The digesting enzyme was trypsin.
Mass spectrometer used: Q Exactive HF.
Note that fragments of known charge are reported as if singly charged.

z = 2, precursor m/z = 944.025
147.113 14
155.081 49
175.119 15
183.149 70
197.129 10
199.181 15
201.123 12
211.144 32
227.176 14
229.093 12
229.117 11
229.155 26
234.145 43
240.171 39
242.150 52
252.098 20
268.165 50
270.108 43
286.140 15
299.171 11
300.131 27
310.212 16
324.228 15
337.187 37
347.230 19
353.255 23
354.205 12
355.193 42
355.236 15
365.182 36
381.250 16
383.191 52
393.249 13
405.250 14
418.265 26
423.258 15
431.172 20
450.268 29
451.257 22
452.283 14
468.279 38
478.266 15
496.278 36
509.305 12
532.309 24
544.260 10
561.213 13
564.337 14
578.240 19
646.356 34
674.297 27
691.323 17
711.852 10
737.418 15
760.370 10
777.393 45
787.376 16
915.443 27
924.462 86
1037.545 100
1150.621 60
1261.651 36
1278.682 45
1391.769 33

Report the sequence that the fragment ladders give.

Neutral precursor mass: 1886.035 Da, from m/z 944.025 at charge 2+.

y ladder as read from the C-terminus, with water plus a proton (19.018) as the base:
y1 147.113: +128.095 = K
y2 234.145: +87.032 = S
y3 347.230: +113.085 = L/I
y4 418.265: +71.035 = A
y5 532.309: +114.044 = N
y6 646.356: +114.047 = N
y7 777.393: +131.037 = M
y8 924.462: +147.069 = F
y9 1037.545: +113.083 = L/I
y10 1150.621: +113.076 = L/I
y11 1278.682: +128.061 = Q
y12 1391.769: +113.087 = L/I
MH+ minus the last y ion: 495.27 = an unassigned stretch

Series: b; read from: N-terminus; start: a proton (1.007):
b2 229.117: +228.110 = perhaps D + L/I, or E + V, or M + P (order unknown)
b3 286.140: +57.023 = G
b4 383.191: +97.051 = P
b5 496.278: +113.087 = L/I
b7 737.418: +241.140 = perhaps L/I + Q (order unknown)

So far the sequence reads {228.110}GPLLQLLFMNNALSK, with masses in place of the unread parts. Mass does not tell L from I, so L stands for either.

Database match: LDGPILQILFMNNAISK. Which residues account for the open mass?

LD weighs 228.111, for the gap of 228.110.
Whole peptide: calculated 1886.034 Da, measured 1886.035.

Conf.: 0.99
Assignments: 147.113 = y1+, 234.145 = y2+, 347.230 = y3+, 418.265 = y4+, 532.309 = y5+, 646.356 = y6+, 777.393 = y7+, 924.462 = y8+, 1037.545 = y9+, 1150.621 = y10+, 1278.682 = y11+, 1391.769 = y12+, 229.117 = b2+, 286.140 = b3+, 383.191 = b4+, 496.278 = b5+, 737.418 = b7+, 760.370 = y7-NH3+, 1261.651 = y11-NH3+, 365.182 = b4-H2O+, 478.266 = b5-H2O+, 201.123 = a2+, 468.279 = a5+, 155.081 = internal GP, 183.149 = internal PI-CO, 199.181 = internal IL-CO, 211.144 = internal PI, 227.176 = internal IL, 229.093 = internal NN, 242.150 = internal LQ, 268.165 = internal GPI, 270.108 = internal DGP, 299.171 = internal NAI, 300.131 = internal NNA, 324.228 = internal PIL, 355.236 = internal ILQ, 381.250 = internal GPIL, 431.172 = internal MNNA, 452.283 = internal PILQ